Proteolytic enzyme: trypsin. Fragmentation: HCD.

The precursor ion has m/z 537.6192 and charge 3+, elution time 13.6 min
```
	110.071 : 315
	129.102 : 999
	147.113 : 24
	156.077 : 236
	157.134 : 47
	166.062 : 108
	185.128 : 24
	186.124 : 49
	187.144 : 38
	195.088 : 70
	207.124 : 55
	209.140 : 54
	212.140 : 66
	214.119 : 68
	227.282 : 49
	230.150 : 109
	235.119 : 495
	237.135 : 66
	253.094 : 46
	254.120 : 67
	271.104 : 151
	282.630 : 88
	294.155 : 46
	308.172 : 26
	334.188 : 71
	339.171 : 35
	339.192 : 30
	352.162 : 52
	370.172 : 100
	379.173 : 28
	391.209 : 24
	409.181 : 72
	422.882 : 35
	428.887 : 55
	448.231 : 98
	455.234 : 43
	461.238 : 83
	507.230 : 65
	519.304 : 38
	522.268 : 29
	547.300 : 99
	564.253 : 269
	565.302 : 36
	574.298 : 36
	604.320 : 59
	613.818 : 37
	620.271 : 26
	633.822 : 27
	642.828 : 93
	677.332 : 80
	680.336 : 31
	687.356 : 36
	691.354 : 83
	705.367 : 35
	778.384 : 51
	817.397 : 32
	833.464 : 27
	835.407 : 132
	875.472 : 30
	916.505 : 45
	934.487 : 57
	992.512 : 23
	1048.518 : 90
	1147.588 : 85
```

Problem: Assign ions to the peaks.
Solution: 156.077 -> y1+ +H | 271.104 -> y2+ +D | 370.172 -> y3+ +V | 507.230 -> y4+ +H | 254.120 -> y4++ | 564.253 -> y5+ +G | 282.630 -> y5++ | 677.332 -> y6+ +I | 339.171 -> y6++ | 778.384 -> y7+ +T | 835.407 -> y8+ +G | 1048.518 -> y10+ +NV | 1147.588 -> y11+ +V | 574.298 -> y11++ | 642.828 -> y12++ +H | 428.887 -> y12+++ | 691.354 -> y13++ +P | 461.238 -> y13+++ | 230.150 -> b2+ +TK | 339.192 -> b6++ | 833.464 -> b8+ +VG | 253.094 -> y2-H2O+ | 352.162 -> y3-H2O+ | 817.397 -> y8-H2O+ | 633.822 -> y12-H2O++ | 212.140 -> b2-H2O+ | 916.505 -> b9-H2O+ | 186.124 -> int. VN-CO | 195.088 -> int. GH | 207.124 -> int. PH-CO | 209.140 -> int. HV-CO | 214.119 -> int. VN | 235.119 -> int. PH | 237.135 -> int. HV | 294.155 -> int. GHV | 308.172 -> int. IGH | 334.188 -> int. PHV | 409.181 -> int. GHVD | 448.231 -> int. PHVN | 547.300 -> int. PHVNV | 604.320 -> int. PHVNVG | 110.071 -> H immonium

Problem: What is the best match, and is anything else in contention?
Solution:
1. TKPHVNVGTIGHVDH | 98%